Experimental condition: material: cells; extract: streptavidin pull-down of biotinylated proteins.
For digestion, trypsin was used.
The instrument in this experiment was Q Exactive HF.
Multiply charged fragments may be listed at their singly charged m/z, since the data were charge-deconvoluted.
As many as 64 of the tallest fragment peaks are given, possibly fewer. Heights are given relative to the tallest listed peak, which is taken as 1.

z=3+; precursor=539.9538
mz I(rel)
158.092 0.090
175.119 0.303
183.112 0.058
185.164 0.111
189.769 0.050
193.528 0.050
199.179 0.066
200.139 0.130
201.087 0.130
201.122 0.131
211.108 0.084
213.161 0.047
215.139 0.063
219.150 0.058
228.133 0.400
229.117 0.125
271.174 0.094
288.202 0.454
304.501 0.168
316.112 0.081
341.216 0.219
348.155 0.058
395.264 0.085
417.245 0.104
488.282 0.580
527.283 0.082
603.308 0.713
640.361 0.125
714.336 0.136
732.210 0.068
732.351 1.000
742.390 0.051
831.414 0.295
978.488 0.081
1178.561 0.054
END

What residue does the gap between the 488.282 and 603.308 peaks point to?
The interval measures 115.026 and matches aspartate (D), residue mass 115.027.

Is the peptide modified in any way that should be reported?
No, there is none to report.

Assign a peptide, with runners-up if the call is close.
LNLVEAFVEDAELR [0.99]

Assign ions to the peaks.
158.092: y1-NH3 | 175.119: y1 | 185.164: int. LV-CO | 200.139: a2 | 201.087: int. EA | 201.122: int. VE-CO | 211.108: b2-NH3 | 213.161: int. LV | 228.133: b2 | 229.117: int. VE | 271.174: y2-NH3 | 288.202: y2 | 316.112: int. EDA | 341.216: b3 | 348.155: int. EAF | 417.245: y3 | 488.282: y4 | 603.308: y5 | 640.361: b6 | 714.336: y6-H2O | 732.351: y6 | 831.414: y7 | 978.488: y8 | 1178.561: y10

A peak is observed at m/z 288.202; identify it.
m/z 288.202 is y2: the last 2 residues (LR), charge 1+.

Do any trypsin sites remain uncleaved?
It has none.

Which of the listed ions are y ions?
y1, y2, y3, y4, y5, y6, y7, y8 and y10.

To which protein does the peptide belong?
DNA mismatch repair protein Msh2 (MSH2, P43246), residues 360 to 373.